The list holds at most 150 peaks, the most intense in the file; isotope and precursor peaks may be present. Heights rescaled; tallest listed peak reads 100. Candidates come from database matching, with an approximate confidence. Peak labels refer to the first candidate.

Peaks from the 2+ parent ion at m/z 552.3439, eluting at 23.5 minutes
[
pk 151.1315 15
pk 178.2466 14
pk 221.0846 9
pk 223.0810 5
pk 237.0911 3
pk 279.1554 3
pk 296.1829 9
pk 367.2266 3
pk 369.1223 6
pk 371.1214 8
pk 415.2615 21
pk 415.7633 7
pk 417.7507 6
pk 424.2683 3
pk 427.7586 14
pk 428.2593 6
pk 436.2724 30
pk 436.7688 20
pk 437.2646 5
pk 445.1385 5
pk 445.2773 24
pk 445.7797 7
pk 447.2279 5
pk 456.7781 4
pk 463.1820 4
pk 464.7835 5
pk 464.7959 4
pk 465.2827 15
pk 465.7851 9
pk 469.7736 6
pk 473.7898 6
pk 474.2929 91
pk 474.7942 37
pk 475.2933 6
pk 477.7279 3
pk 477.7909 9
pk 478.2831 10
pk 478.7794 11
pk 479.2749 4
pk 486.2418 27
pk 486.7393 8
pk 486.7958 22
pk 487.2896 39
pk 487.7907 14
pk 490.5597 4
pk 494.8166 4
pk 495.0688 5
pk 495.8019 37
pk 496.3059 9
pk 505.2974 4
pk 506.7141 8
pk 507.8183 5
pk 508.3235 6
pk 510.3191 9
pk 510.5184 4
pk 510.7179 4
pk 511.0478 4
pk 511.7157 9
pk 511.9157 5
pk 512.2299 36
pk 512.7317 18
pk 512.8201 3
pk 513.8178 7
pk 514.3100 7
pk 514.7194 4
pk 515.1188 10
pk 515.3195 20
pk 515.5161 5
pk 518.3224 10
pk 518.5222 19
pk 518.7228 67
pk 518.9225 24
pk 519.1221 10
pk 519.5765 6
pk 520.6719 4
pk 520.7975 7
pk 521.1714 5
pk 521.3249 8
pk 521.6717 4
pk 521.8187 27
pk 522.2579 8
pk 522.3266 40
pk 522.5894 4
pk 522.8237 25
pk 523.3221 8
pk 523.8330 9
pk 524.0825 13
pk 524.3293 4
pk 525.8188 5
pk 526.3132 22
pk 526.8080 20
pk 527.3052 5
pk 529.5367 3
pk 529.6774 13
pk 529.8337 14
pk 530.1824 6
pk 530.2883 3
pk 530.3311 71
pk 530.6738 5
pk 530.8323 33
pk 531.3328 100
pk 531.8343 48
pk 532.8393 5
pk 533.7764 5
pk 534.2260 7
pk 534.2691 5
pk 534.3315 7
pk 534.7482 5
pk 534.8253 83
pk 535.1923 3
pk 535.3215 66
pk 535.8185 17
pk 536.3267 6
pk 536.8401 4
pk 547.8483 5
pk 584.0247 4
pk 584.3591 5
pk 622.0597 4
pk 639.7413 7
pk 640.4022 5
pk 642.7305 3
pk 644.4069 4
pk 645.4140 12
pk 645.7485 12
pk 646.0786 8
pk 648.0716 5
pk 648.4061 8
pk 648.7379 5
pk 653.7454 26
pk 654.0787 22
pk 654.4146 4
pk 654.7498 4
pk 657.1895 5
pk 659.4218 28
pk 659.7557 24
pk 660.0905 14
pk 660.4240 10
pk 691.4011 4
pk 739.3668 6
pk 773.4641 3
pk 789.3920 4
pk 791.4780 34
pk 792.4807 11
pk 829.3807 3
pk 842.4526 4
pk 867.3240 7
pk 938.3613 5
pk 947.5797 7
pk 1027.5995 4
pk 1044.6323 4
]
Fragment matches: y7+ at 791.4780, y8+ at 947.5797, y8++ at 474.2929, b7++ at 436.2724, b8++ at 486.7958, y7-H2O+ at 773.4641, y8-H2O++ at 465.2827, b2-NH3+ at 296.1829, b7-NH3++ at 427.7586, b8-H2O++ at 477.7909, b8-NH3++ at 478.2831, b7-NH3++ M+1 at 428.2593, y8-H2O++ M+1 at 465.7851, y8++ M+1 at 474.7942, y8++ M+2 at 475.2933, y7+ M+1 at 792.4807
Suggested sequence: RRFLAARTL
Confidence: high
Modifications: none
Elemental formula: C49H86N18O11
Error: +0.8 ppm
Intensity explained: 16%
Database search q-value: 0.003
Protein match: Protein-lysine N-methyltransferase EEF2KMT (EEF2KMT, Q96G04)
Protein's organism: Homo sapiens
Order not fixed by the main ion series: F3-R7

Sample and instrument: The specimen is from Homo sapiens. Sample conditions: material: CD34-enriched hematopoietic progenitor cells from mobilized blood; clinical group: benign (no hematological malignancy); extract: HLA class I peptides (W6/32 immunoaffinity); method: nano-LC-MS/MS, Orbitrap Fusion Lumos, CID, positive. The samples were not digested with a protease. Fragmentation mode: CID.